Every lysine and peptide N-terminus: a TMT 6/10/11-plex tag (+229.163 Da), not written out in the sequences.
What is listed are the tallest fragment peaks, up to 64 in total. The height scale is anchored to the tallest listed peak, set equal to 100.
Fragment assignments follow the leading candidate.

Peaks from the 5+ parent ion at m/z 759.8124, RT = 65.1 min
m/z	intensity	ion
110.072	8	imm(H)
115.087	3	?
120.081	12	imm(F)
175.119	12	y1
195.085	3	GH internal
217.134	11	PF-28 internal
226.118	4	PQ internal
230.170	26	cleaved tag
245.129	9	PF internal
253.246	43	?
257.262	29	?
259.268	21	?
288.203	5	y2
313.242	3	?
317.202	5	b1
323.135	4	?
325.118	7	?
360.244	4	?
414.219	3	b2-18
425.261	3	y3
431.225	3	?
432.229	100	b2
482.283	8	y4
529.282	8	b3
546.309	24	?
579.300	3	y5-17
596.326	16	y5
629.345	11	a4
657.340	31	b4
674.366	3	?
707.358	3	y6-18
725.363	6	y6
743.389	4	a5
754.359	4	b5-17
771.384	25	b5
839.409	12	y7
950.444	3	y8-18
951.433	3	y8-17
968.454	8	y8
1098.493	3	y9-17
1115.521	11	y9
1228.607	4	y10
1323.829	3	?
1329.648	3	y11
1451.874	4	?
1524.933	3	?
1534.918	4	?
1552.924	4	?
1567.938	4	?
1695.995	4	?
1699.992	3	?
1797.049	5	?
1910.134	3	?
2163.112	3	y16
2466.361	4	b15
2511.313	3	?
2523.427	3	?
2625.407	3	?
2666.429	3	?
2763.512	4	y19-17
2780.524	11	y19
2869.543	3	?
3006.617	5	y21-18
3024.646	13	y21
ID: SDPQNPFIFKSNKFQTLFENENGHIR (very strong, 99%)
PTMs: only the fixed ones
Calculated monoisotopic mass: 3794.0149 Da
Precursor error: +2.8 ppm
Explained intensity: 68%
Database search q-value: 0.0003
Order not fixed by the main ion series: P6-F7, I8-K10, S11-Q15

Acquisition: Organism: Lathyrus oleraceus subsp. oleraceus. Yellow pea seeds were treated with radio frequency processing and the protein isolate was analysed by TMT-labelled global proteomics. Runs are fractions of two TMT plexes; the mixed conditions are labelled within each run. Recorded for this sample: material: seed protein isolate. Digested with trypsin. Tandem mass spectra were obtained on Q Exactive.